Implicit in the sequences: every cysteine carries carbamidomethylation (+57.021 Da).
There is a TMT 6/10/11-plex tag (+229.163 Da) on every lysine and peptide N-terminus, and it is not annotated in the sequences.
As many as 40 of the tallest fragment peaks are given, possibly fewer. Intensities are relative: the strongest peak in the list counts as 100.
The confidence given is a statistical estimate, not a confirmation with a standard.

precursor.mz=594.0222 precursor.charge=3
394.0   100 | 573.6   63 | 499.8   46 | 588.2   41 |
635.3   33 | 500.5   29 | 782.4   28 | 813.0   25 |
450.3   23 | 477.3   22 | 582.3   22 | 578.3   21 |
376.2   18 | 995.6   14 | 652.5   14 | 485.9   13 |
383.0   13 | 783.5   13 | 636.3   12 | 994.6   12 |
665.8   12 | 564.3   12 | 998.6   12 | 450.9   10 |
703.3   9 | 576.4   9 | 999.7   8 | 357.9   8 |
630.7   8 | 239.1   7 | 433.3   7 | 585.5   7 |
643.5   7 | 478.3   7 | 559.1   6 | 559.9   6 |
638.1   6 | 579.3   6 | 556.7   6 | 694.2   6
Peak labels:
376.2	y1
477.3	y2
239.1	y2^2
578.3	y3
635.3	y4
782.4	y5
994.6	y7
394.0	b4^2
450.3	b5^2
998.6	b6
499.8	b6^2
573.6	b7^2
652.5	b9^2
703.3	b10^2
564.3	b7-H2O^2
588.2	precursor-H2O^3
478.3	y2 isotope
579.3	y3 isotope
636.3	y4 isotope
783.5	y5 isotope
999.7	b6 isotope
Peptide candidates:
1. RWVDLVFGTTK (secure)
PTMs: only the fixed ones
Chemical formula: C78[13C]8H136N18[15N]2O20
Theoretical neutral mass: 1779.0449 Da
Mass error: -0.1 ppm
Intensity explained: 70%
Backbone bonds with an ion: 7 of 10
Source protein: Highly reducing polyketide synthase sdnO (PAPYR_8743, A0ABQ8UFG9)
Residues: 1690-1700
Organism: Paratrimastix pyriformis

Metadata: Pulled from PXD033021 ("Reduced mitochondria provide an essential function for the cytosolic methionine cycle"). Sample origin: Paratrimastix pyriformis. Sample details: material: cells; tmt channels: differential centrifugation subcellular fractions (LOPIT). Proteins were digested with trypsin. The instrument was Orbitrap Fusion, and the fragmentation method was CID. Fragments were measured at unit resolution, so match them within 0.5 m/z.